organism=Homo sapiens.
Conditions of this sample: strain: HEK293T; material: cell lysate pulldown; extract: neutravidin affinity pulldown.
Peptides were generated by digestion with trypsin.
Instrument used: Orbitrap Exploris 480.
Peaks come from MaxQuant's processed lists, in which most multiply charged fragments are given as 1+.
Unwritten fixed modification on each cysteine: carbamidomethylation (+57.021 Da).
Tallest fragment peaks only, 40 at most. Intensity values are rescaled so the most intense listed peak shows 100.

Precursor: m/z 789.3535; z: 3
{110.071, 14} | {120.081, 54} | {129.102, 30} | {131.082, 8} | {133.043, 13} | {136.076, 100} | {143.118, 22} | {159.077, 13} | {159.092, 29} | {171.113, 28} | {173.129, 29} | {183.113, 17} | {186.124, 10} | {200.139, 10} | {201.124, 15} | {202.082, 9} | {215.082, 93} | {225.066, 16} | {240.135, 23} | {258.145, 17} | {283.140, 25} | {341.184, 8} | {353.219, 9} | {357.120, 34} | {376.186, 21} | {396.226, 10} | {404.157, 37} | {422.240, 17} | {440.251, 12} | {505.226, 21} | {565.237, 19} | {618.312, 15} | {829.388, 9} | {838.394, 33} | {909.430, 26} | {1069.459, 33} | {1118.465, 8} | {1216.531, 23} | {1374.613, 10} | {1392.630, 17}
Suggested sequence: SAYPGQITSNMFCAGYLEGGKD - probable, 90%
Mods: only the fixed ones | Formula: C102H152N26O35S2 | Monoisotopic mass: 2365.0355 Da | Precursor error: +1.3 ppm | Matched intensity: 42% | Protein's organism: Bos taurus | Observed mass: 2365.039 Da | Order not shown by the fragments: S1-A2, Y3-M11, G15-Y16, G19-D22
Matched peaks: 120.081 imm. F; 131.082 a2; 133.043 imm. C(cam); 136.076 imm. Y; 159.077 b2; 283.140 PGQ internal; 376.186 y4; 396.226 PGQI internal; 505.226 y5; 618.312 y6; 838.394 y8; 909.430 y9; 1069.459 y10; 1216.531 y11